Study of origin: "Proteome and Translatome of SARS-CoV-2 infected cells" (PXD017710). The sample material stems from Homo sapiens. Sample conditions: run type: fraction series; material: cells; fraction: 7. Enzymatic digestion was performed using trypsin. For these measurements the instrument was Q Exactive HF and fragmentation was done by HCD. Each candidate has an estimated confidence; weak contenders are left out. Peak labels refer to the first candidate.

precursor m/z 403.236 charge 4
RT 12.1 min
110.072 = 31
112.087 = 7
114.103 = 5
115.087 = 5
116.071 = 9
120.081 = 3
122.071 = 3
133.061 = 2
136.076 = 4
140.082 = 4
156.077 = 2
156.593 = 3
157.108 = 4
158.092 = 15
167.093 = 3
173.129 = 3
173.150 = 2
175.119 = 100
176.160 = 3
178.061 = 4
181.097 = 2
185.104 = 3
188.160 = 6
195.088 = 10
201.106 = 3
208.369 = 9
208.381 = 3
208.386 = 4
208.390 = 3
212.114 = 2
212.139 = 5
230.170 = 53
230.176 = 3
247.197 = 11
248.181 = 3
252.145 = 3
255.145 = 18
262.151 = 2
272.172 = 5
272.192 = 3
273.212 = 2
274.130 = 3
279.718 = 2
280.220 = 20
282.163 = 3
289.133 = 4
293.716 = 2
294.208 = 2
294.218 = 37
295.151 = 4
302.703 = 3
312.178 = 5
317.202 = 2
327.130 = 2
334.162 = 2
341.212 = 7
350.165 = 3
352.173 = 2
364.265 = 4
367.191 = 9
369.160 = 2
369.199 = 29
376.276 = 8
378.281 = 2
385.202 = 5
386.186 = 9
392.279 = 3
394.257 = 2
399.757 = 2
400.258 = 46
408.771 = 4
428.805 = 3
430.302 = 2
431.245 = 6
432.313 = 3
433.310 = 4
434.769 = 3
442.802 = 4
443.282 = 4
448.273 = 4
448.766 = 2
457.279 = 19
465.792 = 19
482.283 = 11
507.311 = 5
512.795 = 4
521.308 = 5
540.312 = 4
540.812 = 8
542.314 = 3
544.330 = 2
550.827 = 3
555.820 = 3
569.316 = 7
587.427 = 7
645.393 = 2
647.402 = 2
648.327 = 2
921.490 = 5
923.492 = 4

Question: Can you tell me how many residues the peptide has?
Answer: It contains 10 residues.

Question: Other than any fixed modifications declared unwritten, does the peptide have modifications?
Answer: Yes, it has a TMT 6/10/11-plex tag on the N-terminus and a TMT 6/10/11-plex tag on K1.

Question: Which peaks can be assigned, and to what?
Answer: y1 +R (175.119) | y2 +H (312.178) | y2 2+ (156.593) | y3 +G (369.199) | y3 2+ (185.104) | y4 +L (482.283) | y5 +S (569.316) | b1 +[+229.1629]-K[+229.1629] (587.427) | b1 2+ (294.218) | b3 2+ +PD (400.258) | b4 2+ +N (457.279) | b5 2+ +Q (521.308) | y1-H2O (157.108) | y1-NH3 (158.092) | y2-NH3 (295.151) | y3-NH3 (352.173) | b4-H2O 2+ (448.273) | b4-NH3 2+ (448.766) | b5-NH3 2+ (512.795) | b6-H2O 2+ (555.820) | internal GH-CO (167.093) | internal GH (195.088) | internal PDN (327.130) | imm(H) (110.072) | imm(R-NH3) (112.087) | intact tag (230.170)

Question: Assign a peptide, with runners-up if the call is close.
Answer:
- [+229.1629]-K[+229.1629]PDNQSLGHR [almost certain]

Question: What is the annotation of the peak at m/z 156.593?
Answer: m/z: 156.593 | Ion: y2 2+ | Description: the last 2 residues (HR), charge 2+